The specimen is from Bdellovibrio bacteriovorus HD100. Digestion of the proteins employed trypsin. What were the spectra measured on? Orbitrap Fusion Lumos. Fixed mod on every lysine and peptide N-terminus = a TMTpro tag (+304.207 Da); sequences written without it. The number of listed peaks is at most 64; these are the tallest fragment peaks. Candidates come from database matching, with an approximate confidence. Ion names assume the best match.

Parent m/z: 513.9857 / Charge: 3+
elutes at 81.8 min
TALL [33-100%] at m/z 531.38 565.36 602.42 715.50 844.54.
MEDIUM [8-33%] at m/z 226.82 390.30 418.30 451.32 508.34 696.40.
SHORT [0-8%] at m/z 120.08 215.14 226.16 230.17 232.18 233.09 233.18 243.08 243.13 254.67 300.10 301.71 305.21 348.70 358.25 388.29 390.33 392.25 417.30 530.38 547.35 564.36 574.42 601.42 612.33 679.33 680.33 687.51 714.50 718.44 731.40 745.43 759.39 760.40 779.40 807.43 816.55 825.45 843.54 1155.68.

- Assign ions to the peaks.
  y1 +K (451.32) | y1 2+ (226.16) | y2 +G (508.34) | y2 2+ (254.67) | y3 +G (565.36) | y4 +M (696.40) | y4 2+ (348.70) | y5 +E (825.45) | b1 +I (418.30) | b2 +L (531.38) | b3 +A (602.42) | b4 +L (715.50) | b5 +E (844.54) | y5-H2O (807.43) | a1 (390.30) | a3 (574.42) | a4 (687.51) | a5 (816.55) | LE-CO internal (215.14) | LE internal (243.13) | intact tag (305.21)

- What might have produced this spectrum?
  ILALEMGGK [99%]